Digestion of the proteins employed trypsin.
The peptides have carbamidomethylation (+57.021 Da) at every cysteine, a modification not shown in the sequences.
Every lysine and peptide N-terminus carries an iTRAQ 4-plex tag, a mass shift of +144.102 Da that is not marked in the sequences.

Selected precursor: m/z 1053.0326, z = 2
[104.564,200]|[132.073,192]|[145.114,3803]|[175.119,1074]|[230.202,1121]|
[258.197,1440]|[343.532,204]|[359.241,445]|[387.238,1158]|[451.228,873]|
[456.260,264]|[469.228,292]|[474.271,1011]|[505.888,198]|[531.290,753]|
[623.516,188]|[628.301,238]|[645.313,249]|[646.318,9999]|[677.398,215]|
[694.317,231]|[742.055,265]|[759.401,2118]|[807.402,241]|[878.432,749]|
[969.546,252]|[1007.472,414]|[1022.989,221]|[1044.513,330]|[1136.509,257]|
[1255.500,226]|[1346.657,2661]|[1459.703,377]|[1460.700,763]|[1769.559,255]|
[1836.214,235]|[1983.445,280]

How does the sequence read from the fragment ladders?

Since the precursor at m/z 1053.0326 has charge 2+, its neutral mass is 2104.051 Da.

Starting from water plus a proton (19.018), the y series reads from the C-terminus:
y1 175.119: +156.101 = R
y3 451.228: +276.109 = possibly E + F
y5 694.317: +243.089 = possibly D + Q, or E + N, or G + W
y6 807.402: +113.085 = L/I
y7 878.432: +71.030 = A
y8 1007.472: +129.040 = E
y9 1136.509: +129.037 = E
y11 1346.657: +210.148 = possibly L/I + P
From the last y ion to the whole peptide (MH+): 758.40 = residues not identified by this step

We read the b series from the N-terminus, starting from a proton (1.007):
b1 258.197: +257.190 = L/I with the terminal +144.10
b2 387.238: +129.041 = E
b3 474.271: +87.033 = S
b4 531.290: +57.019 = G
b5 646.318: +115.028 = D
b6 759.401: +113.083 = L/I
b8 969.546: +210.145 = possibly L/I + P

So far the sequence reads LESGDL[gap 210.145]EEAL[gap 243.089][gap 276.109]R, with masses in place of the unread parts. Read L as L or I.

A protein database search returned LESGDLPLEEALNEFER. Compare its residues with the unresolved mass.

Gap 210.145 -> PL (210.137)
Gap 243.089 -> NE (243.086)
Gap 276.109 -> FE (276.111)
Calculated mass 2104.045 Da; observed 2104.051 Da.

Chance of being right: 99%
Explained peaks: y1 (175.12); a1 (230.20); b1 (258.20); a2 (359.24); b2 (387.24); y3 (451.23); b3-H2O (456.26); internal-PLEE (469.23); b3 (474.27); b4 (531.29); b5-H2O (628.30); b5 (646.32); y5 (694.32); b6 (759.40); y6 (807.40); y7 (878.43); b8 (969.55); y8 (1007.47); p-NH3++ (1044.51); y9 (1136.51); y11 (1346.66)